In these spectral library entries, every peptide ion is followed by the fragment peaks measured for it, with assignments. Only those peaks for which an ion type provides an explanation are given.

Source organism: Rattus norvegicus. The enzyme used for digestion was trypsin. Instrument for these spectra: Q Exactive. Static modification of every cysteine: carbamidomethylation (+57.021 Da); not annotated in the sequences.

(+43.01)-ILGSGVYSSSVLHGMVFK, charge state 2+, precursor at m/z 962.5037
136.075 6 imm(Y)
147.113 6 y_1
157.097 28 b_1
244.129 3 internal-SGV
258.145 3 internal-LGS
270.181 24 b_2
294.181 15 y_2
301.151 10 internal-GSGV
315.165 6 internal-LGSG
327.202 30 b_3
386.240 18 a_4
393.250 6 y_3
396.223 6 b_4-H2O
414.233 13 b_4
425.197 4 internal-HGMV
453.245 27 b_5-H2O
471.258 9 b_5
524.290 4 y_4
570.322 9 b_6
581.311 24 y_5
718.370 27 y_6
831.462 17 y_7
875.946 3 y_17-NH3++
930.514 7 y_8
1017.549 15 y_9
1104.583 21 y_10
1191.617 47 y_11
1336.673 7 y_12-H2O
1354.678 100 y_12
1510.765 30 y_14
1597.785 19 y_15
1654.818 37 y_16
1767.914 29 y_17
Conf.: fairly high

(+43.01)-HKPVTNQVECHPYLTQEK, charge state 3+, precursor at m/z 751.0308
181.072 16 b_1
197.128 3 internal-PV
216.098 2 internal-TN
243.108 3 internal-NQ
258.145 5 y_2-H2O
261.123 2 internal-PY
276.154 4 y_2
292.140 33 b_2-NH3
298.175 7 internal-PVT
309.168 4 b_2
344.156 3 internal-TNQ
374.210 2 internal-PYL
386.204 2 y_3-H2O
387.189 3 y_3-NH3
404.216 3 y_3
443.228 3 internal-VTNQ
488.263 2 b_4-NH3
505.258 11 y_4
540.279 6 internal-PVTNQ
618.347 8 y_5
639.347 3 internal-PVTNQV
702.337 3 y_11++
781.406 4 y_6
878.460 44 y_7
923.439 7 y_15++
1015.536 4 y_8
1175.544 3 y_9
1304.573 14 y_10
1403.664 7 y_11
1645.775 2 y_13
1746.805 23 b_14
1924.913 28 y_16-H2O
1942.929 100 y_16
2071.039 13 y_17
Conf.: fairly high